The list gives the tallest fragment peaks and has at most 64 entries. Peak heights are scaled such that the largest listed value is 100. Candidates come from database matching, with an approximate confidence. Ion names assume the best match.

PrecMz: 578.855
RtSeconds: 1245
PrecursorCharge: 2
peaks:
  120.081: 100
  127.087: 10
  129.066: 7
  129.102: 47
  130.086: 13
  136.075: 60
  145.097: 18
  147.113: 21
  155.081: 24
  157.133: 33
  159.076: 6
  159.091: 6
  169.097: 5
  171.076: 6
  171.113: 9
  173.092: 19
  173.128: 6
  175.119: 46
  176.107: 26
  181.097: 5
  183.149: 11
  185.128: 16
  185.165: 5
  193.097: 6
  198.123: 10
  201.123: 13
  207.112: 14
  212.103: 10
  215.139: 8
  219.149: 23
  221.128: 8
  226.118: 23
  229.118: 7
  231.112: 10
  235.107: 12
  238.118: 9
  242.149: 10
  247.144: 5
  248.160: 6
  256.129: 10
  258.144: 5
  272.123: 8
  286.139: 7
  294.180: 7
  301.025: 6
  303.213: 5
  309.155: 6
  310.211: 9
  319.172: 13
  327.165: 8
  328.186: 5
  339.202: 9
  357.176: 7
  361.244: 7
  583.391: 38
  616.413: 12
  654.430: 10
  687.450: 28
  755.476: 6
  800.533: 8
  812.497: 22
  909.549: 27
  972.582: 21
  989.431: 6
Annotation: y1 +R 175.119 | y2 +K 303.213 | y5 +SII 616.413 | y6 +A 687.450 | y7 +I 800.533 | y9 +GD 972.582 | b2 +AL 185.128 | b3 +G 242.149 | b4 +D 357.176 | a2 157.133
Likeliest peptide: ALGDIASIIKR - firm
Bonds covered: 7 of 10 | Source protein: ATP synthase subunit alpha (atpA, Q1Q3H2) | Protein positions: 4-14 | Neutral mass: 1155.695 Da

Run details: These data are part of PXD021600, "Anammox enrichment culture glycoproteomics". Organisms in this study: Candidatus Kuenenia stuttgartensis and Candidatus Brocadia sapporoensis. The protease here was trypsin. Note that the data were acquired on Q Exactive with HCD fragmentation.